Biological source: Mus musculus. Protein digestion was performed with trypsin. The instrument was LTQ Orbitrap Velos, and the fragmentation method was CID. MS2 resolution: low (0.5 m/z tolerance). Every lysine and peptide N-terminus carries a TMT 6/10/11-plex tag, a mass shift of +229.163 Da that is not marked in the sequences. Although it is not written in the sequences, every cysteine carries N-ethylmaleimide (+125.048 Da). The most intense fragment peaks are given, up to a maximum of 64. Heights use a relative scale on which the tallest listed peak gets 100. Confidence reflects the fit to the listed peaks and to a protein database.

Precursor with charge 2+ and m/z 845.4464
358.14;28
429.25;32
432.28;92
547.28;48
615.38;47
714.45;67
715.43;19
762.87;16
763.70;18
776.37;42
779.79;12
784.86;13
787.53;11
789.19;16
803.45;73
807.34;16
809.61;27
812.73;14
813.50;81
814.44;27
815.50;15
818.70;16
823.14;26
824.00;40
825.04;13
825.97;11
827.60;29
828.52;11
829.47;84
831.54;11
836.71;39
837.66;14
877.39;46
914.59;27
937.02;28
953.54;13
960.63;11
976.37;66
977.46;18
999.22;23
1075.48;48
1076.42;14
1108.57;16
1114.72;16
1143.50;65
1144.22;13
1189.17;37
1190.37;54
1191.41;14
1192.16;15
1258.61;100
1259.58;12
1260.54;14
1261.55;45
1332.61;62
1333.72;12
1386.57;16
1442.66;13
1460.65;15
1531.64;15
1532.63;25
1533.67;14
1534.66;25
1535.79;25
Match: QAWVVTGGDDSGIR
Probability: 0.99
Calculated monoisotopic mass: 1688.8685 Da | Precursor mass error: +5.8 ppm | Cleavages seen: 8 of 13 | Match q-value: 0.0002 | Measured neutral mass: 1688.878 Da
Peak labels:
| m/z | ion |
|---|---|
| 1258.61 | b10 |
| 432.28 | y4 |
| 813.50 | b5 |
| 714.45 | b4 |
| 976.37 | y10 |
| 1143.50 | b9 |
| 1332.61 | y13 |
| 1075.48 | y11 |
| 547.28 | y5 |
| 615.38 | b3 |
| 877.39 | y9 |
| 1261.55 | y12 |
| 776.37 | y8 |
| 836.71 | precursor-H2O(2+) |
| 429.25 | b2 |
| 358.14 | b1 |
| 914.59 | b6 |
| 814.44 | b5 iso1 |
| 715.43 | b4 iso1 |
| 977.46 | y10 iso1 |
| 1076.42 | y11 iso1 |
| 953.54 | b7-H2O |
| 1259.58 | b10 iso1 |
| 1333.72 | y13 iso1 |